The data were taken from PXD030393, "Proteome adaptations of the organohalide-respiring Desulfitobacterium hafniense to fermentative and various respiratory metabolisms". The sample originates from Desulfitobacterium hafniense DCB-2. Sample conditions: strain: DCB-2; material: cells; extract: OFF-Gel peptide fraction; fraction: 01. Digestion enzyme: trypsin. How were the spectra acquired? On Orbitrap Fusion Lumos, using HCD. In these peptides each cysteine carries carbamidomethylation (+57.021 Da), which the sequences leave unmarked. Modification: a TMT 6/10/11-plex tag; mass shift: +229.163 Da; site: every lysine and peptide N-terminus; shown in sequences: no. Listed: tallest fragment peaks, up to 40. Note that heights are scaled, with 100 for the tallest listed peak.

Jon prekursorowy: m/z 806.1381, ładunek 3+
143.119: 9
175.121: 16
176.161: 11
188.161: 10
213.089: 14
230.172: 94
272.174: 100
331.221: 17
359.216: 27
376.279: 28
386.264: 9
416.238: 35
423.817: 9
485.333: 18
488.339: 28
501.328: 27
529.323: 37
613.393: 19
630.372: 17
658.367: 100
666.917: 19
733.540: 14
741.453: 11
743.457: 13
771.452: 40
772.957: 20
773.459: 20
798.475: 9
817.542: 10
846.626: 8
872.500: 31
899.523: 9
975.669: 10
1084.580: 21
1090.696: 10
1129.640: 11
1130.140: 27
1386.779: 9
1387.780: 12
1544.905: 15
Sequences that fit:
* EGIEITPDLEDELKK 99%
Mods: only the fixed ones | Chemical formula: C99[13C]12H185N20[15N]3O35 | Mass error: +8.6 ppm | Intensity explained: 69% | Bond coverage: 12 of 14 | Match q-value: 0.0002
Fragment assignments: {"213.089": "int PD", "230.172": "intact tag", "331.221": "a1", "359.216": "b1", "376.279": "y1", "416.238": "b2", "423.817": "y3^2", "488.339": "y4^2", "501.328": "a3", "529.323": "b3", "630.372": "a4", "658.367": "b4", "666.917": "y7^2", "733.540": "y2", "743.457": "a5", "771.452": "b5", "772.957": "y9^2", "773.459": "y9^2 13C", "846.626": "y3", "872.500": "b6", "975.669": "y4", "1084.580": "b8", "1090.696": "y5", "1544.905": "y9"}